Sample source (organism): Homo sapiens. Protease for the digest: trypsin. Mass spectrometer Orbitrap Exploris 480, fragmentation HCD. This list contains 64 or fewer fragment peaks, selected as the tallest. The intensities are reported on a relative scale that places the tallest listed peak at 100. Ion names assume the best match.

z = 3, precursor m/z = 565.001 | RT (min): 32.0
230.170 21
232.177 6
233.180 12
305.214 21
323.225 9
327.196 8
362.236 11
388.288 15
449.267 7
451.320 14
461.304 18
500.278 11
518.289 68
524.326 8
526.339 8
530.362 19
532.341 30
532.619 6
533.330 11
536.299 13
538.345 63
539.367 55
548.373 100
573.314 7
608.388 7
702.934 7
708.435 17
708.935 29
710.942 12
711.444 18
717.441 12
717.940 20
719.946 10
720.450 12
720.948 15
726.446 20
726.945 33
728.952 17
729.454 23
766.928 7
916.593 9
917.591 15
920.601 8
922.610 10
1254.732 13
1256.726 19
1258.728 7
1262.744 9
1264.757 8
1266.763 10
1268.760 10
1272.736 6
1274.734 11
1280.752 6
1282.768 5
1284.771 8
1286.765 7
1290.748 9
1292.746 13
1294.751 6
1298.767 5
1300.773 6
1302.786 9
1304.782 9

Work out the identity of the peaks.
451.320 y1, 548.373 y2, 539.367 y4++, 362.236 b1, 449.267 b2, 573.314 b5++, 530.362 y2-H2O, 518.289 b3-H3PO4, 524.326 b5-H3PO4++, 532.341 precursor-H3PO4+++, 305.214 whole tag

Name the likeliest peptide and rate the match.
#1 [+304.2071]-GSS[+79.9663]PK[+304.2071]PK[+304.2071]: 0.98